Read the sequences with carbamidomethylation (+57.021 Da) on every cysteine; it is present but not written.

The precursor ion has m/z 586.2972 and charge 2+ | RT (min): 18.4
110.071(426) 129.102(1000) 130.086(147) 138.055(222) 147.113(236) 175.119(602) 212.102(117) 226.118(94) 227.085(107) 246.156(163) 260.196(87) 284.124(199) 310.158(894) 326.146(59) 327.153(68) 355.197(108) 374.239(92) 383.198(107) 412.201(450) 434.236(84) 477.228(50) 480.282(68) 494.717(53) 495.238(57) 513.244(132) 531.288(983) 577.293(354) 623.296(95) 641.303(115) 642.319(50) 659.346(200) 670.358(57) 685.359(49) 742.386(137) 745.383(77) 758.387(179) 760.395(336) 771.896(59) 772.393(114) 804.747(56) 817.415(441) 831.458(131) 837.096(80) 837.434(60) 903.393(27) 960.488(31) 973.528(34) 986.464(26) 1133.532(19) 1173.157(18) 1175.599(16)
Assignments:
175.12 y1
226.12 internal QP
246.16 y2
412.20 b2
434.24 y4
495.24 b3-H2O
513.24 b3
531.29 y5
577.29 precursor-H2O(2+)
623.30 b4-H2O
641.30 b4
642.32 y6-NH3
659.35 y6
742.39 y7-H2O
760.40 y7
817.42 y8
Call: K[+226.0776]GTQPSTAR - very likely, 90%
Molecular formula: C48H82N16O16S
Mass error: -1.4 ppm
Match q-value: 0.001
From protein: Structural maintenance of chromosomes protein 4 (SMC4, Q9NTJ3)

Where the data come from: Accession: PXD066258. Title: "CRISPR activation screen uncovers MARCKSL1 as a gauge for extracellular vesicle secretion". The sample analysed here came from Homo sapiens. Proteins were cut into peptides with trypsin. Fragmentation was done with HCD.